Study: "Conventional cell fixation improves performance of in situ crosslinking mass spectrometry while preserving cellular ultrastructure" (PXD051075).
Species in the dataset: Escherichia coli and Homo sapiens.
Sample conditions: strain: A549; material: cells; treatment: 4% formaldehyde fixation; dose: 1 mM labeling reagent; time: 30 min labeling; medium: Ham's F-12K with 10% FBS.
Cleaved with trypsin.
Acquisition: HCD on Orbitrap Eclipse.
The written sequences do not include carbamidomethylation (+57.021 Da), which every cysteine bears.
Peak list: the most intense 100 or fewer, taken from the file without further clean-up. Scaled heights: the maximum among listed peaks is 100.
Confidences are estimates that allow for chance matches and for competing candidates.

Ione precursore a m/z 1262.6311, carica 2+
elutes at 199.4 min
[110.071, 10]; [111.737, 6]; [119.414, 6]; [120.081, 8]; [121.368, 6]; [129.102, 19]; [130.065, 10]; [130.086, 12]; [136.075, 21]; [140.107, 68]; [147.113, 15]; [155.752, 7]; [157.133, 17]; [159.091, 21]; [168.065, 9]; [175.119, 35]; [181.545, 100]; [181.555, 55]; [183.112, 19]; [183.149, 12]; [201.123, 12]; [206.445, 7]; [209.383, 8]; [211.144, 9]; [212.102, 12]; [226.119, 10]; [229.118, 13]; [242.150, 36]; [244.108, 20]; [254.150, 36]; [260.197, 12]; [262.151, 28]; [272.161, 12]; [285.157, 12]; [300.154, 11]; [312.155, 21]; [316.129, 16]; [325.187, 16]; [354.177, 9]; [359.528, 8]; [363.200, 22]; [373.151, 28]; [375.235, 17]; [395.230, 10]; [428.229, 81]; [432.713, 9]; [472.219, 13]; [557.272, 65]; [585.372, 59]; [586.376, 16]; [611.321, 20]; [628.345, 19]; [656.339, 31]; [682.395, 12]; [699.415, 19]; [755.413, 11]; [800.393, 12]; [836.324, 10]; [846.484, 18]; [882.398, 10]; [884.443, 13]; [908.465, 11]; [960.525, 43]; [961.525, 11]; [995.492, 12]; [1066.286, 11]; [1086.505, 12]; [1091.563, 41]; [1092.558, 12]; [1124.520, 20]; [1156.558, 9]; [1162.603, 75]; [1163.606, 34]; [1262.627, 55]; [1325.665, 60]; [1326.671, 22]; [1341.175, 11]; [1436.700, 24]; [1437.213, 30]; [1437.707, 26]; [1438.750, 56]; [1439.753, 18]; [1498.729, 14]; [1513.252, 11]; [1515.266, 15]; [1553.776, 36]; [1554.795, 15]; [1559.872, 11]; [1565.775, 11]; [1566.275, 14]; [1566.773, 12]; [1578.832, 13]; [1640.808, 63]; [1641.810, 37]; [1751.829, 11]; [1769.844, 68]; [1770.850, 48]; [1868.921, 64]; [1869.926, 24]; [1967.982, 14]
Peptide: K(+56.03)GWEVVESDLYAMNFNPIISR, tentative or (+56.03)-KGWEVVESDLYAMNFNPIISR, speculative
The doubt is over which residue is modified.
Observed mass: 2523.248 Da
Fragment annotation (first sequence): 175.119 = y1; 262.151 = y2; 375.235 = y3; 585.372 = y5; 699.415 = y6; 846.484 = y7; 960.525 = y8; 1091.563 = y9; 1162.603 = y10; 1325.665 = y11; 1438.750 = y12; 1553.776 = y13; 1640.808 = y14; 1769.844 = y15; 1868.921 = y16; 1967.982 = y17; 242.150 = b2; 428.229 = b3; 557.272 = b4; 656.339 = b5; 755.413 = b6; 884.443 = b7; 1086.505 = b9; 1751.829 = y15-H2O; 157.133 = a1; 628.345 = a5; 1262.627 = precursor(2+); 183.112 = int. IS-H2O; 183.149 = int. PI-CO; 201.123 = int. IS; 211.144 = int. PI; 212.102 = int. NP; 229.118 = int. EV; 244.108 = int. GW; 316.129 = int. WE; 325.187 = int. NPI; 373.151 = int. GWE; 472.219 = int. GWEV; 120.081 = Imm-F; 136.075 = Imm-Y; 159.091 = Imm-W; 586.376 = y5+i; 961.525 = y8+i; 1092.558 = y9+i; 1163.606 = y10+i; 1326.671 = y11+i; 1439.753 = y12+i; 1641.810 = y14+i; 1770.850 = y15+i; 1869.926 = y16+i